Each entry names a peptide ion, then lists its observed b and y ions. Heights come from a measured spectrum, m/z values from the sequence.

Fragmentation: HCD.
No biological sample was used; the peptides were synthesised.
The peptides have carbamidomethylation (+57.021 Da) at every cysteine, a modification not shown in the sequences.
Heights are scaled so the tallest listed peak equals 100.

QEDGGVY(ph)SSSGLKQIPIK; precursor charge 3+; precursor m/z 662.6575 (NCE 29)
147.113  16 y1
258.108  12 b2
260.197  3 y2
357.250  39 y3
363.747  1 y6^2+
373.135  3 b3
420.289  1 y7^2+
448.800  4 y8^2+
470.334  5 y4
492.316  5 y9^2+
535.832  8 y10^2+
579.348  21 y11^2+
598.392  6 y5
700.863  100 y12^2+
726.487  8 y6
750.397  27 y13^2+
778.908  33 y14^2+
807.419  36 y15^2+
839.571  2 y7
864.932  37 y16^2+
896.593  5 y8
920.430  4 b17^2+
929.453  4 y17^2+
983.625  5 y9
1070.657  3 y10
1157.689  4 y11
1400.719  2 y12

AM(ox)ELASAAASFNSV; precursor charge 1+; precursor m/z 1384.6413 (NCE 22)
319.161  2 y3
348.122  2 b3
461.206  7 b4
466.230  4 y4
532.244  12 b5
553.262  4 y5
619.276  8 b6
624.299  9 y6
690.313  37 b7
695.336  35 y7
761.350  72 b8
766.373  23 y8
832.387  100 b9
853.405  37 y9
919.419  54 b10
924.442  21 y10
1037.526  8 y11
1066.487  31 b11
1166.569  7 y12
1180.530  40 b12
1267.562  48 b13

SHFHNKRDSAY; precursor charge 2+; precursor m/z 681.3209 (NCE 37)
182.081  7 y1
225.098  100 b2
372.167  29 b3
495.741  10 y8^2+
569.275  9 y9^2+
637.805  6 y10^2+
739.373  10 y6
853.416  32 y7
990.475  60 y8
1137.544  52 y9

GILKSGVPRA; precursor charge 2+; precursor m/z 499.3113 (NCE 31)
171.113  15 b2
284.197  5 b3
343.209  7 y3
357.716  23 y7^2+
412.292  1 b4
414.259  17 y8^2+
442.277  2 y4
454.787  1 b9^2+
470.801  2 y9^2+
586.331  100 y6
655.414  2 b7
714.426  44 y7
827.510  18 y8

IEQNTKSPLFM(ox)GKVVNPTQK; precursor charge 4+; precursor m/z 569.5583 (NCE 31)
147.113  43 y1
237.140  6 y4^2+
243.134  94 b2
275.171  28 y2
357.693  2 b6^2+
371.193  10 b3
376.219  9 y3
401.209  4 b7^2+
422.229  5 y11^3+
449.735  8 b8^2+
457.277  5 y8^2+
473.272  55 y4
485.235  5 b4
485.788  13 y9^2+
492.274  31 y13^3+
521.285  6 y14^3+
559.305  34 y10^2+
563.983  9 y15^3+
586.283  7 b5
587.315  30 y5
597.666  4 y16^3+
632.840  46 y11^2+
635.680  22 y17^3+
667.687  5 b18^3+
678.366  53 y18^3+
686.383  31 y6
689.382  14 y12^2+
710.373  15 b19^3+
714.378  3 b6
721.381  100 y19^3+
737.908  44 y13^2+
781.424  43 y14^2+
785.452  33 y7
795.421  2 b14^2+
801.410  9 b7
845.471  14 y15^2+
895.995  8 y16^2+
898.463  4 b8
901.977  3 b16^2+
913.547  4 y8
953.017  8 y17^2+
970.568  15 y9
1011.547  3 b9
1117.603  3 y10
1264.672  2 y11

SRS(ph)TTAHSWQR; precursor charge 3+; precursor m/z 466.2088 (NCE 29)
175.119  11 y1
244.140  4 b2
303.178  7 y2
357.178  31 y5^2+
392.696  4 y6^2+
411.169  11 b7^2+
454.685  6 b8^2+
489.257  30 y3
493.744  3 y8^2+
576.289  100 y4
611.754  2 b10^2+
613.234  4 b5
684.271  11 b6
713.348  17 y5
784.385  4 y6

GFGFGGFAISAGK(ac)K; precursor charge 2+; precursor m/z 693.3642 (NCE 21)
147.113  13 y1
205.097  20 b2
262.119  36 b3
317.218  3 y2
374.240  20 y3
409.187  28 b4
445.277  18 y4
466.208  20 b5
489.274  4 y10^2+
523.230  11 b6
532.309  81 y5
562.809  35 y11^2+
591.319  73 y12^2+
645.393  41 y6
664.854  8 y13^2+
670.298  14 b7
716.430  64 y7
741.336  15 b8
854.420  22 b9
863.499  22 y8
920.520  37 y9
941.452  5 b10
977.541  100 y10
1012.489  5 b11
1069.510  1 b12
1124.610  9 y11
1181.631  18 y12
1239.616  7 b13

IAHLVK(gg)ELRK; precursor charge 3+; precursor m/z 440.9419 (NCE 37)
147.113  9 y1
185.128  11 b2
303.214  22 y2
322.187  100 b3
394.243  8 y5^2+
416.298  52 y3
435.271  17 b4
443.777  14 y6^2+
500.319  16 y7^2+
534.340  8 b5
545.341  64 y4
568.849  24 y8^2+
604.367  9 y9^2+
787.478  55 y5
886.547  75 y6
999.631  71 y7

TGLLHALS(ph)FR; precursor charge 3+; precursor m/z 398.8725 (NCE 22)
159.076  20 b2
175.119  18 y1
261.655  8 b5^2+
322.187  18 y2
405.687  24 y6^2+
462.229  22 y7^2+
489.186  7 y3
518.771  35 y8^2+
547.281  100 y9^2+
673.307  13 y5

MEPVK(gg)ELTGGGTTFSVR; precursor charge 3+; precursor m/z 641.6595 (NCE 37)
175.119  30 y1
261.090  46 b2
274.187  7 y2
305.171  3 y5^2+
358.143  3 b3
361.219  29 y3
457.212  3 b4
508.288  42 y4
548.293  1 y11^2+
609.336  46 y5
699.349  3 b5
710.383  18 y6
733.884  5 y13^2+
767.405  24 y7
783.418  3 y14^2+
824.426  37 y8
831.944  3 y15^2+
881.448  100 y9
982.495  74 y10
1095.579  37 y11
1224.622  33 y12
1466.760  9 y13

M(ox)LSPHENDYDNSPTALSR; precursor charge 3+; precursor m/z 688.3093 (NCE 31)
175.119  4 y1
261.127  17 b2
262.151  6 y2
322.690  29 y6^2+
348.159  6 b3
366.206  2 y7^2+
375.235  8 y3
446.272  14 y4
470.695  6 b8^2+
547.320  23 y5
582.270  2 b5
609.740  7 b10^2+
644.373  100 y6
666.762  3 b11^2+
710.278  4 b12^2+
711.313  3 b6
731.405  20 y7
809.858  5 y14^2+
825.356  3 b7
845.448  17 y8
858.385  4 y15^2+
901.901  1 y16^2+
940.383  15 b8
960.474  12 y9
1103.446  4 b9
1123.538  2 y10
1218.473  11 b10
1332.516  4 b11
1419.548  2 b12